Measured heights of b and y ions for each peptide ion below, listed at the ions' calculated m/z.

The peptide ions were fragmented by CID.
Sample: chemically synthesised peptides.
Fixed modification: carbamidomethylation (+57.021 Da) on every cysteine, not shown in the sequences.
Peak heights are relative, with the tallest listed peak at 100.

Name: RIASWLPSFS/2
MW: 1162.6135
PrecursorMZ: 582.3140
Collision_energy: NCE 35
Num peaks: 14
253.118 5 y2
341.230 2 b3
412.742 3 b7^2
428.262 3 b4
437.203 98 y4
456.259 2 b8^2
529.793 29 b9^2
550.287 16 y5
614.341 12 b5
727.425 100 b6
736.366 1 y6
824.478 1 b7
894.436 2 y8
911.510 6 b8

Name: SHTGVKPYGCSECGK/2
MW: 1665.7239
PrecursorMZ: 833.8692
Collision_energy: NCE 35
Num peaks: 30
326.146 5 b3
364.165 8 y3
383.167 3 b4
464.238 14 b9^2
482.236 22 b5
493.208 2 y4
580.240 5 y5
593.255 3 y10^2
610.331 12 b6
652.290 1 b12^2
671.300 3 y12^2
707.383 1 b7
721.824 33 y13^2
732.306 4 b13^2
740.270 3 y6
760.816 6 b14^2
790.353 4 y14^2
797.292 13 y7
870.447 6 b8
927.468 2 b9
960.355 3 y8
1057.408 100 y9
1087.499 3 b10
1174.531 2 b11
1185.503 29 y10
1284.571 3 y11
1303.574 12 b12
1341.593 23 y12
1442.640 11 y13
1463.604 2 b13

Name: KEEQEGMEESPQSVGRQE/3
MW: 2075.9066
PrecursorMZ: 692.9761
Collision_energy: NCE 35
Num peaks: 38
258.145 6 b2
276.119 6 y2
338.175 1 y6^2
351.159 1 b6^2
387.187 3 b3
432.220 12 y3
450.730 84 y8^2
481.200 5 b8^2
489.242 100 y4
494.246 14 y9^2
515.246 6 b4
545.721 13 b9^2
558.768 4 y10^2
588.310 24 y5
589.237 36 b10^2
623.289 16 y11^2
637.764 12 b11^2
644.289 20 b5
675.342 47 y6
701.310 5 b6
717.320 6 y13^2
745.309 20 b13^2
781.841 4 y14^2
794.843 72 b14^2
803.401 7 y7
823.354 13 b15^2
832.351 16 b7
845.870 2 y15^2
900.453 31 y8
901.405 76 b16^2
961.393 8 b8
965.434 40 b17^2
987.485 10 y9
1090.436 12 b9
1116.528 2 y10
1177.468 39 b10
1245.571 2 y11
1402.579 1 b12

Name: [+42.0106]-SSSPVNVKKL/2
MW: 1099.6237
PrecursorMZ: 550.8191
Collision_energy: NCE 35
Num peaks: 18
260.197 35 y2
304.114 7 b3
388.292 25 y3
399.266 70 y7^2
401.167 6 b4
421.224 4 b8^2
442.782 27 y8^2
486.298 68 y9^2
487.360 22 y4
500.235 7 b5
601.403 22 y5
614.278 7 b6
700.472 8 y6
713.346 47 b7
797.524 100 y7
884.556 10 y8
969.536 10 b9
971.588 3 y9

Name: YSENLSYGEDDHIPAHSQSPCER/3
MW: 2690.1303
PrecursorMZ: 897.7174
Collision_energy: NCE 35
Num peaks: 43
304.162 1 y2
324.642 1 y5^2
380.145 2 b3
464.192 1 y3
494.188 4 b4
500.717 6 y8^2
536.235 4 y9^2
561.245 7 y4
584.762 42 y10^2
607.272 13 b5
641.304 14 y11^2
648.277 8 y5
694.304 5 b6
709.833 7 y12^2
762.318 4 b13^2
767.347 15 y13^2
776.336 8 y6
810.844 5 b14^2
824.860 8 y14^2
846.363 6 b15^2
857.368 7 b7
863.368 22 y7
889.382 29 y15^2
914.892 4 b16^2
917.892 23 y16^2
958.408 3 b17^2
999.424 47 y17^2
1000.427 31 y8
1022.438 5 b18^2
1043.432 100 b9
1065.954 3 b19^2
1071.464 4 y9
1099.482 13 y19^2
1156.503 20 y20^2
1168.516 31 y10
1221.025 6 y21^2
1259.017 3 b22^2
1264.541 5 y22^2
1273.485 3 b11
1281.600 1 y11
1410.544 3 b12
1523.629 7 b13
1691.718 1 b15

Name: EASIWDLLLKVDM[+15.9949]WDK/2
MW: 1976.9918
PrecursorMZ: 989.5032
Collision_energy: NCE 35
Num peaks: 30
448.219 12 y3
587.282 8 b5
595.254 50 y4
638.852 12 y10^2
696.366 4 y11^2
702.309 17 b6
710.281 46 y5
765.897 8 b13^2
789.405 25 y12^2
809.350 75 y6
815.393 25 b7
845.947 50 y13^2
858.937 21 b14^2
889.463 38 y14^2
916.450 25 b15^2
924.982 42 y15^2
928.477 42 b8
937.445 100 y7
1041.562 21 b9
1050.529 67 y8
1163.613 54 y9
1169.656 12 b10
1268.725 29 b11
1276.697 58 y10
1383.752 62 b12
1391.724 50 y11
1530.787 8 b13
1577.803 38 y12
1716.867 8 b14
1831.894 21 b15

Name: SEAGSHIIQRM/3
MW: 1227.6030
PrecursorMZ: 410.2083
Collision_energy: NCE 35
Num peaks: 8
217.082 12 b2
288.119 2 b3
398.203 3 b8^2
399.226 1 y6^2
471.253 12 y8^2
506.771 100 y9^2
547.302 2 y4
571.293 2 y10^2